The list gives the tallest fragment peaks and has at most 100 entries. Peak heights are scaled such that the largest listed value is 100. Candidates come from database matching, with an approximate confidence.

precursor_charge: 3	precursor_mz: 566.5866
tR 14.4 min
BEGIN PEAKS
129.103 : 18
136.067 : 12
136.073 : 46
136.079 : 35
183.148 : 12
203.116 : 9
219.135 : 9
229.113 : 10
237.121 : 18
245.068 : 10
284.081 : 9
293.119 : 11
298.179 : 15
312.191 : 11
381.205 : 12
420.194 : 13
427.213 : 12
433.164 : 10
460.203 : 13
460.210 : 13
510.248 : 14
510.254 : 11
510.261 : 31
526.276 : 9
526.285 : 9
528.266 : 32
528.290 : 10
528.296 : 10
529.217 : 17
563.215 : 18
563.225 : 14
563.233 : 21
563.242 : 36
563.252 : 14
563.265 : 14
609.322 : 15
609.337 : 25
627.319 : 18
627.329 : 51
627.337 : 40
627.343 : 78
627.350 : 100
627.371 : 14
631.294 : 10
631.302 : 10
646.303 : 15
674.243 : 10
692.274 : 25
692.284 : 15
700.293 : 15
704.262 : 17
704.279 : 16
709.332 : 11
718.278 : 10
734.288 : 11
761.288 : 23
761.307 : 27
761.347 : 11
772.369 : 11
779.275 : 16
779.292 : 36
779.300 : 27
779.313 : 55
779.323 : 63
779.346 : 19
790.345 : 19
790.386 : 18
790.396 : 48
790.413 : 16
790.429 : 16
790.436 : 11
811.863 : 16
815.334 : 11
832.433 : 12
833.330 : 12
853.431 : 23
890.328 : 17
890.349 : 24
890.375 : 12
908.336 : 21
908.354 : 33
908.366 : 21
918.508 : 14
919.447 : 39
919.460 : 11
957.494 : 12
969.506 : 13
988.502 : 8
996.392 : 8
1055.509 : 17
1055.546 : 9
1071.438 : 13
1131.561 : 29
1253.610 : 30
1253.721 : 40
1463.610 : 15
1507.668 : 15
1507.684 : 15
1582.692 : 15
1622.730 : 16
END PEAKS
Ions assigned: y5 563.233; y6 +E 692.274; y7 +S 779.300; y8 +E 908.354; y9 +Y 1071.438; b3 +TPI 312.191; b5 +SE 528.266; b6 +V 627.337; b7 +Y 790.396; b8 +E 919.447; b13 1507.684; b14 +D 1622.730; b14(2+) 811.863; y7-H2O 761.288; y8-H2O 890.328; y14-NH3(2+) 790.345; b4-H2O 381.205; b5-H2O 510.254; b6-H2O 609.322; int. PIS 298.179; int. SEKD 460.203; int. PISEV 526.285; Imm-Y 136.073
Leading candidate: TPISEVYESEKDEDG
Assignment confidence: 0.99
Mods: none | Elemental formula: C71H108N16O32 | Intensity explained: 26% | Bonds covered: 9 of 14 | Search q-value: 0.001 | Residues whose order the peaks leave open: T1-I3, S4-E5, K11-E13

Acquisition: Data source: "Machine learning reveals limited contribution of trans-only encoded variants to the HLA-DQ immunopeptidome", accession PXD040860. Organism of origin: Homo sapiens. The sample: run type: fraction series; strain: IHW09093; material: HLA-homozygous B lymphoblastoid cells; medium: RPMI with 15% fetal bovine serum and sodium pyruvate; extract: HLA-DQ-bound peptides (SPVL3 antibody affinity eluate); fraction: RP-HPLC fraction 19. Protease treatment was omitted before the peptides were measured. The mass spectrometer was TripleTOF 5600.